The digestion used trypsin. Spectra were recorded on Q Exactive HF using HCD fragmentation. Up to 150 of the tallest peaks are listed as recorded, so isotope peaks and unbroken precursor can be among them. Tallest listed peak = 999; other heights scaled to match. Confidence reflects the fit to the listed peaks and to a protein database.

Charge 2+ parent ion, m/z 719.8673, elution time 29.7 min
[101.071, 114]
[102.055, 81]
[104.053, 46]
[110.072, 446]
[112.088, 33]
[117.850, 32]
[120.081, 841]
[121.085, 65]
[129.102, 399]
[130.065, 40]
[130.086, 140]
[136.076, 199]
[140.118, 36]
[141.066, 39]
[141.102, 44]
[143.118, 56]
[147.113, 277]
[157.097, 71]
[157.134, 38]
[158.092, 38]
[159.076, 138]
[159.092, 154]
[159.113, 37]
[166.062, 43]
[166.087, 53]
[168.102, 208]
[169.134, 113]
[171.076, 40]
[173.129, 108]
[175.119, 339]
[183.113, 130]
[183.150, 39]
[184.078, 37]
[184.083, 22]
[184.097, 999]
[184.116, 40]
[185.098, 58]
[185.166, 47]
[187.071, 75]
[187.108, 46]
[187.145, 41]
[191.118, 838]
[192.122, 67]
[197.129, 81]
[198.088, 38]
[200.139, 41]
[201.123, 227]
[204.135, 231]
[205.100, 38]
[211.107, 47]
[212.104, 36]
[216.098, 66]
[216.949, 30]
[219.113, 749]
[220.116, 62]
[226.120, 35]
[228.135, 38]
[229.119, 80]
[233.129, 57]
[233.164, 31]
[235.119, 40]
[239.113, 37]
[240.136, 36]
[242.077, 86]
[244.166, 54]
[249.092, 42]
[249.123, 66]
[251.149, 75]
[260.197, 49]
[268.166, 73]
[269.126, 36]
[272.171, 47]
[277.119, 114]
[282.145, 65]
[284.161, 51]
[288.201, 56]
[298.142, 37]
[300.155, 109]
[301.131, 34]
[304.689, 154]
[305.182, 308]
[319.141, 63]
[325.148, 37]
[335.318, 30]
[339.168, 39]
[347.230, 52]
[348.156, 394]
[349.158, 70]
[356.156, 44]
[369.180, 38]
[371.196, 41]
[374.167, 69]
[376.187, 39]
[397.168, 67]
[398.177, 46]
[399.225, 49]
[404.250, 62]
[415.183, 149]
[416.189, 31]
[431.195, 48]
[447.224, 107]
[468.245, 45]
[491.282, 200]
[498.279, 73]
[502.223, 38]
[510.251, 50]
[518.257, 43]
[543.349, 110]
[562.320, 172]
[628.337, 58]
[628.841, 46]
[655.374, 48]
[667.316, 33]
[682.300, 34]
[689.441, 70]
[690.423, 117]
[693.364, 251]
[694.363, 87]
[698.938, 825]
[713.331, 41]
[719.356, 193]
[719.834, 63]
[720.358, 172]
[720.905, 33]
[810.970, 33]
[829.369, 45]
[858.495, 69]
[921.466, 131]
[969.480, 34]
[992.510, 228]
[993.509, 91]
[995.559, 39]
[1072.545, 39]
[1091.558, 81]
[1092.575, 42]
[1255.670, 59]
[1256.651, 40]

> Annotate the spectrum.
* 147.113 = y(1)
* 204.135 = y(2)
* 305.182 = y(3)
* 404.250 = y(4)
* 491.282 = y(5)
* 562.320 = y(6)
* 693.364 = y(7)
* 921.466 = y(8)
* 992.510 = y(9)
* 219.113 = b(2)
* 348.156 = b(3)
* 447.224 = b(4)
* 518.257 = b(5)
* 129.102 = y(1)-H2O
* 130.086 = y(1)-NH3
* 187.108 = y(2)-NH3
* 191.118 = a(2)
* 282.145 = int EVA-H2O
* 300.155 = int EVA
* 376.187 = int FEV
* 399.225 = int VAK(+100.02)
* 431.195 = int AK(+100.02)M
* 102.055 = imm. E
* 104.053 = imm. M
* 120.081 = imm. F
* 121.085 = imm. F 13C
* 192.122 = a(2) 13C
* 220.116 = b(2) 13C
* 349.158 = b(3) 13C
* 694.363 = y(7) 13C
* 993.509 = y(9) 13C

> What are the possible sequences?
AFEVAK(+100.02)MASVTGK
Confidence: 99%

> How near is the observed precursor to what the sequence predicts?
The computed m/z is 719.8660; the error is therefore +1.9 ppm.

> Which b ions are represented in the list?
b2, b3, b4 and b5.

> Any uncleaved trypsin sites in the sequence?
It has none.

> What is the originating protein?
Glycerol-3-phosphate dehydrogenase, mitochondrial (Gpd2, Q64521), residues 505 to 517.